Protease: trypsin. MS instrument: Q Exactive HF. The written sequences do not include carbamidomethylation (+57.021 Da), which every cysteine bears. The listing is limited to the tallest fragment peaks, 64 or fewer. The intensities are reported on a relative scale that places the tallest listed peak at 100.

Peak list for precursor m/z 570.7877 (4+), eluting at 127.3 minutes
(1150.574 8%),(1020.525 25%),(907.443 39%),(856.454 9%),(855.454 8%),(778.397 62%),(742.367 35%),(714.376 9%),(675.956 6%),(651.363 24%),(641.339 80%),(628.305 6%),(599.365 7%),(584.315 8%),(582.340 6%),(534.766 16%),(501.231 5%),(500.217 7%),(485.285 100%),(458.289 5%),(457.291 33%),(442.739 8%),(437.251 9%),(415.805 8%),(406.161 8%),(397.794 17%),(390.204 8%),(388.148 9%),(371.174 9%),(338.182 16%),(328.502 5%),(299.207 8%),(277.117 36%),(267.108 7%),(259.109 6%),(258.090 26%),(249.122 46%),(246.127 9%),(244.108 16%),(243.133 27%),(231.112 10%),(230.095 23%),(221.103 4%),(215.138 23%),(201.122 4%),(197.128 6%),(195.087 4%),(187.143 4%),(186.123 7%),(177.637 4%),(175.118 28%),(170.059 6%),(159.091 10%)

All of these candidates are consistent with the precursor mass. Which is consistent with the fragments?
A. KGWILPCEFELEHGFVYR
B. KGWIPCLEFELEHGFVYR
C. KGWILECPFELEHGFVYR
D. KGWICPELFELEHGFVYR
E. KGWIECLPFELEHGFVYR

The answer is B, KGWIPCLEFELEHGFVYR. In terms of matched b and y ions, the counts are 11 for A, 13 for B, 10 for C, 11 for D and 10 for E.

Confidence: 0.99
What each peak is: 175.118 (y1); 338.182 (y2); 437.251 (y3); 584.315 (y4); 641.339 (y5); 778.397 (y6); 907.443 (y7); 1020.525 (y8); 186.123 (b2); 485.285 (b4); 582.340 (b5); 742.367 (b6); 855.454 (b7); 457.291 (a4); 714.376 (a6); 195.087 (int(HG)); 215.138 (int(LE-CO)); 230.095 (int(PC-CO)); 243.133 (int(LE)); 244.108 (int(GW)); 249.122 (int(EF-CO)); 258.090 (int(PC)); 259.109 (int(EF-H2O)); 267.108 (int(EH)); 277.117 (int(EF)); 371.174 (int(IPC)); 388.148 (int(EFE-H2O)); 390.204 (int(LEF)); 406.161 (int(EFE)); 500.217 (int(PCLE)); 159.091 (imm(W)); 856.454 (b7 isotope)